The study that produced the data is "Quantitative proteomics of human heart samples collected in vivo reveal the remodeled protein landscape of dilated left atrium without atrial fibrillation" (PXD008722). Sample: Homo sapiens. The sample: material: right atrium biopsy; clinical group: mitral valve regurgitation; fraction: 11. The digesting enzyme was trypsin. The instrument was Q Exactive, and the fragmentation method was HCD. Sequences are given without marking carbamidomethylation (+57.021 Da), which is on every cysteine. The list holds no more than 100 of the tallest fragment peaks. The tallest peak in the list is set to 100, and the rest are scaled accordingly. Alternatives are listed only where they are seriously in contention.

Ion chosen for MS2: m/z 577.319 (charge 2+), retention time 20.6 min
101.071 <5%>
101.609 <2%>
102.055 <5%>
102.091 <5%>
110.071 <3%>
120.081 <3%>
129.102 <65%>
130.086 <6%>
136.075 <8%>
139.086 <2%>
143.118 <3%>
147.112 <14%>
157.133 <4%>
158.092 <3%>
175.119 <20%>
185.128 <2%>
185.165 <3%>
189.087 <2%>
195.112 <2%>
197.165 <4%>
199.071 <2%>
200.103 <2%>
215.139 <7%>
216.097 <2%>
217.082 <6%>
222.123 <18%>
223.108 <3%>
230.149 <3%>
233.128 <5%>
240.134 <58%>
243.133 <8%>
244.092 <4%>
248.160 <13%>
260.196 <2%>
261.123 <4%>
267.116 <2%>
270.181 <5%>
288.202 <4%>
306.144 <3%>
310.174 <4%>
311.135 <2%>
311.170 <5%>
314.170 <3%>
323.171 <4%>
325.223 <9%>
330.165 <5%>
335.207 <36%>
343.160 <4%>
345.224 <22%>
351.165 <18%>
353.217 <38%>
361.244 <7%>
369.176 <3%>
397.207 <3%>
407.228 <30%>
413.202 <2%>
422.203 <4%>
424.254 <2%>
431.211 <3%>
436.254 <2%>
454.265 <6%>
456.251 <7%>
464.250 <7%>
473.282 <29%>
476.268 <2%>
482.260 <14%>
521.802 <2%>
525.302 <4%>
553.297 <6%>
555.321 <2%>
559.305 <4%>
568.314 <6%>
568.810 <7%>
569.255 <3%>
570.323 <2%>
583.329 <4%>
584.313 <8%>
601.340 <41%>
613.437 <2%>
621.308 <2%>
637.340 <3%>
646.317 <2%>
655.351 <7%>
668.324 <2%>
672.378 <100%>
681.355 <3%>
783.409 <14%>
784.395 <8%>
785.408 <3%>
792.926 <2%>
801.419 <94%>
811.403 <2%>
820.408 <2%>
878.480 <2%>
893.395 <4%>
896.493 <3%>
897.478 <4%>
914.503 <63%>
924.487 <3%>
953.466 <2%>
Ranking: {"(pyro)-QKLEAQQGLR": 0.99}
Intensity explained: 67%
Cleavages seen: 9 of 9
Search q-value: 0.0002
Protein: Plasmalemma vesicle-associated protein (PLVAP, Q9BX97)
Location: 307-316
Precursor neutral mass: 1152.623 Da
Residues the ladder does not order: none
Peak annotations:
y1: 175.119
y2: 288.202
y3: 345.224
y4: 473.282
y5: 601.340
y6: 672.378
y7: 801.419
y8: 914.503
y9++: 521.802
b2: 240.134
b3: 353.217
b4: 482.260
b5: 553.297
b6: 681.355
y1-NH3: 158.092
y4-NH3: 456.251
y5-NH3: 584.313
y6-NH3: 655.351
y7-H2O: 783.409
y7-NH3: 784.395
y8-H2O: 896.493
y8-NH3: 897.478
b2-H2O: 222.123
b2-NH3: 223.108
b3-H2O: 335.207
b4-H2O: 464.250
a3: 325.223
a4: 454.265
a5: 525.302
p-H2O++: 568.314
p-NH3++: 568.810
int AQ: 200.103
int LE-CO: 215.139
int LE: 243.133
int LEA: 314.170
imm(Q): 101.071
imm(E): 102.055